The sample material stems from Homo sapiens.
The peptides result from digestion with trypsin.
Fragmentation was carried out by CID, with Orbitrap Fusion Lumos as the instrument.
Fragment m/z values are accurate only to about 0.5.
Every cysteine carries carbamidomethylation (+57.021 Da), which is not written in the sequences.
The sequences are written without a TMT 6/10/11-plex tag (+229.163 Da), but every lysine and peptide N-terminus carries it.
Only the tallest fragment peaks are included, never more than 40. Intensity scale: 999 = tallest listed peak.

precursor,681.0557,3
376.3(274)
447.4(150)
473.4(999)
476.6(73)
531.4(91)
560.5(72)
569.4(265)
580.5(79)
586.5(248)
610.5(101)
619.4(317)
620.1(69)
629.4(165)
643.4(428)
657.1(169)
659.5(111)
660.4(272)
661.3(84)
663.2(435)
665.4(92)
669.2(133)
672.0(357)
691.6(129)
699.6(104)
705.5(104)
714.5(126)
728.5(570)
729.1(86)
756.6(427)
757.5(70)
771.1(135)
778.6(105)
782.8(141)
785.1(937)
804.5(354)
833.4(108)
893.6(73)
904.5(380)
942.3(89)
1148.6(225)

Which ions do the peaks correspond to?
| m/z | ion |
|---|---|
| 376.3 | y1 +K |
| 473.4 | y2 +P |
| 586.5 | y3 +L |
| 699.6 | y4 +L |
| 756.6 | y5 +G |
| 893.6 | y6 +H |
| 447.4 | y6++ |
| 691.6 | y10++ |
| 531.4 | b3 +ATE |
| 660.4 | b4 +E |
| 904.5 | b6 +PF |
| 1148.6 | b8 +PF |
| 672.0 | b10++ +HG |
| 728.5 | b11++ +L |
| 785.1 | b12++ +L |
| 833.4 | b13++ +P |
| 560.5 | y8-H2O++ |
| 663.2 | b10-H2O++ |
| 569.4 | y8++ or y3-NH3 |
| 643.4 | b9++ or y9++ |
| 661.3 | b4 iso1 |

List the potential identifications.
ATEEPFPFHGLLPK [secure, 99%]

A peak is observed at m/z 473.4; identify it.
m/z 473.4 is assigned as y2, that is, the last 2 residues (PK), charge 1+.

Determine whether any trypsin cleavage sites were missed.
No missed cleavages.